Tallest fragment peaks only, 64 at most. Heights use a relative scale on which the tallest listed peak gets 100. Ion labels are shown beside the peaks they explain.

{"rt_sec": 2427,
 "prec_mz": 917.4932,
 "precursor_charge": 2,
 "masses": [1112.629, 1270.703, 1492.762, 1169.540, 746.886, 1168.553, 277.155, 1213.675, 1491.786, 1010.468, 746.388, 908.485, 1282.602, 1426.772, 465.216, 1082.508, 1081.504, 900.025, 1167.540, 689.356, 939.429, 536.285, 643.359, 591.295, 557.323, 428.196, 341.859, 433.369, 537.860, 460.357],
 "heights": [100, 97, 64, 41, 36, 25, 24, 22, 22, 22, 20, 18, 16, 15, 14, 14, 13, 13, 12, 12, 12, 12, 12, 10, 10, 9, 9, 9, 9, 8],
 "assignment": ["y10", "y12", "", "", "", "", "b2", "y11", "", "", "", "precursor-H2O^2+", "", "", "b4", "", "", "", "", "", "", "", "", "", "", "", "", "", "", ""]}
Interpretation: YLMGVGTPTDLVEAVLR (prob. 0.90)
Formula: C82H136N20O25S; Matched intensity: 39%; Bond coverage: 5 of 16; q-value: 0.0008; Neutral mass: 1832.972 Da

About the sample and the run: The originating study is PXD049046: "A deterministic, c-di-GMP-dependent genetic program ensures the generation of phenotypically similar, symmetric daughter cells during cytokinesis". organism=Myxococcus xanthus. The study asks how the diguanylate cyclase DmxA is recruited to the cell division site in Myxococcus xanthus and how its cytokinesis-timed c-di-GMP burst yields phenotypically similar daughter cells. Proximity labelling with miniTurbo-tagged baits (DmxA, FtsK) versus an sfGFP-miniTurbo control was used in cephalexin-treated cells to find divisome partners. Recorded for this sample: material: cells; treatment: biotin 100 µM and cephalexin 35 µg/ml; time: 4 h; medium: 1% CTT liquid medium; extract: streptavidin enrichment of biotinylated proteins, on-bead tryptic digest. Enzyme used for proteolysis: trypsin. Acquisition: HCD on Orbitrap Exploris 480.